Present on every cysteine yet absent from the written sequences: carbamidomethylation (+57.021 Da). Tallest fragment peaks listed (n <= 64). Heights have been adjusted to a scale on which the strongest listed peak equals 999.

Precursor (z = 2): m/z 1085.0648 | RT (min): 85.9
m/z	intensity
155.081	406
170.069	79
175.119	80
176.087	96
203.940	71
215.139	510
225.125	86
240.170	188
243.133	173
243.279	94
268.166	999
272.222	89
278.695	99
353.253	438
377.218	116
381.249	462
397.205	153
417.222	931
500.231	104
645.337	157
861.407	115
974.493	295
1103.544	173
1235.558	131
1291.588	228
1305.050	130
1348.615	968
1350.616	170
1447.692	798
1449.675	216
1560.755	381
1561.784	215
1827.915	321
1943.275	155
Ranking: {"EIVPGLIVGGMELSEIDGANR": "secure, 99%"}
Molecular formula: C93H157N25O32S
Precursor mass error: +0.2 ppm
Intensity explained: 74%
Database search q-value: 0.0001
Source protein: Thiamine thiazole synthase (MMYC01_208219, A0A175VUA7)
Protein positions: 274-294
Organism: Madurella mycetomatis
Neutral mass: 2168.115 Da
Identified fragments:
* 155.08 = internal-PG
* 175.12 = y1
* 215.14 = a2
* 225.13 = b2-H2O
* 243.13 = b2
* 268.17 = internal-PGL
* 381.25 = internal-PGLI
* 417.22 = y4
* 645.34 = y6
* 861.41 = y8
* 974.49 = y9
* 1103.54 = y10
* 1291.59 = y12
* 1348.62 = y13
* 1447.69 = y14
* 1560.76 = y15
* 1827.92 = y18

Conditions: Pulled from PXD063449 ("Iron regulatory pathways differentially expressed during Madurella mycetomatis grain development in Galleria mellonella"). This one is from Madurella mycetomatis. Conditions of this sample: strain: MM55; material: mycelia; treatment: iron limitation; time: 7 days; medium: iron-deplete yeast nitrogen base with glucose and glutamine, pH 6.5; extract: SDS lysate, FASP tryptic digest. The protein sample was treated with trypsin for digestion. MS/MS on Q Exactive, fragmentation by HCD.